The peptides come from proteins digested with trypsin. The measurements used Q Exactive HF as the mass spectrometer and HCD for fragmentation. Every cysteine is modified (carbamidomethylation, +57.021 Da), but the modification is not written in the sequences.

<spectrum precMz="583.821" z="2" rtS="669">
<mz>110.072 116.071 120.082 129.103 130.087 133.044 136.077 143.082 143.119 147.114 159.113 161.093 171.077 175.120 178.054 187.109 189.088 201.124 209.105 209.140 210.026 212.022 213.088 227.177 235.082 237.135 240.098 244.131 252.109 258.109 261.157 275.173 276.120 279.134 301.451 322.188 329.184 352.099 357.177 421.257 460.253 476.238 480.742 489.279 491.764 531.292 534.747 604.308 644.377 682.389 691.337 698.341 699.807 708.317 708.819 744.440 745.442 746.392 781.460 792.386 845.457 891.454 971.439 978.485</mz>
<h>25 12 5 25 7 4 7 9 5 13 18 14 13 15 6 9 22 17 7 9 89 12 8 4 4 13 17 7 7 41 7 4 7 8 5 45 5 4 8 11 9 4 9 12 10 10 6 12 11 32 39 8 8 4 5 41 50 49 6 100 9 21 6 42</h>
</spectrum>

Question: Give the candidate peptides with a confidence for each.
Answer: IAHVPM[Oxidation]QVGAK
Estimated confidence: almost certain, 99%
Alternatives: none found

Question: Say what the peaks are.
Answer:
746.392: y7
322.188: b3
682.389: y7-CH4SO
110.072: imm(H)
129.103: y1-H2O
201.124: y2-NH3
147.114: y1
421.257: b4
491.764: y9++
845.457: y8
130.087: y1-NH3
781.460: y8-CH4SO
275.173: y3

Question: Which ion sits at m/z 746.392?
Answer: You are looking at y7 at m/z 746.392, which corresponds to the last 7 residues (PMQVGAK), charge 1+.

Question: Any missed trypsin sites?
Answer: Missed cleavages: none.